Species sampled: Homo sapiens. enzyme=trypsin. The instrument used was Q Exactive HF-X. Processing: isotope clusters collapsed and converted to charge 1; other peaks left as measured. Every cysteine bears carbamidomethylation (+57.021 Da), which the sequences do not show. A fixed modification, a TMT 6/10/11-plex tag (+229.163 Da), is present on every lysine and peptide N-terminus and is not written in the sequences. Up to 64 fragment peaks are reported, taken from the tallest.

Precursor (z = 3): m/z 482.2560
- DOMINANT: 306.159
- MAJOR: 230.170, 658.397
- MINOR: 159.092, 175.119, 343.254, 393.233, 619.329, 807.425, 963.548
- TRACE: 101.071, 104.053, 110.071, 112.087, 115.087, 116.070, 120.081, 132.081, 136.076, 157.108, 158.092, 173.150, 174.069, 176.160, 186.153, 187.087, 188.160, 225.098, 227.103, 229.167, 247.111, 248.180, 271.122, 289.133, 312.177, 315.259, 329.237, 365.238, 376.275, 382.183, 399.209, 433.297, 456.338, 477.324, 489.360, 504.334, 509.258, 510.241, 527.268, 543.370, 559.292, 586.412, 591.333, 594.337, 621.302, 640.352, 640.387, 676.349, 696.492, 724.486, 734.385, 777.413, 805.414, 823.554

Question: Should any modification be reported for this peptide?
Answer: No, none to report.

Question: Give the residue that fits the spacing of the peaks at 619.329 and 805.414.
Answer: With a residue mass of 186.079, tryptophan (W) matches the gap of 186.085.

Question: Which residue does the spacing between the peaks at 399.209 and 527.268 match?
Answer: Observed 128.059, residue mass 128.059, matched to glutamine (Q).

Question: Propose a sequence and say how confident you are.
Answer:
#1 YPEWLQSHR - very strong

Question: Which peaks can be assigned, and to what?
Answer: 101.071 Q immonium, 110.071 H immonium, 112.087 R-NH3 immonium, 136.076 Y immonium, 157.108 y1-H2O, 158.092 y1-NH3, 159.092 W immonium, 175.119 y1, 230.170 intact tag, 312.177 y2, 365.238 a1, 382.183 y3-NH3, 393.233 b1, 399.209 y3, 509.258 y4-H2O, 510.241 y4-NH3, 527.268 y4, 591.333 a3, 619.329 b3, 640.352 y5, 777.413 a4, 805.414 b4

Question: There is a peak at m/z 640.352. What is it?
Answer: m/z 640.352 = y5; the last 5 residues (LQSHR), charge 1+.

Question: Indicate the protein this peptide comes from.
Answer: Peroxisomal biogenesis factor 19 (PEX19, P40855), residues 199 to 207.

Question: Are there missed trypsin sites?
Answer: Zero.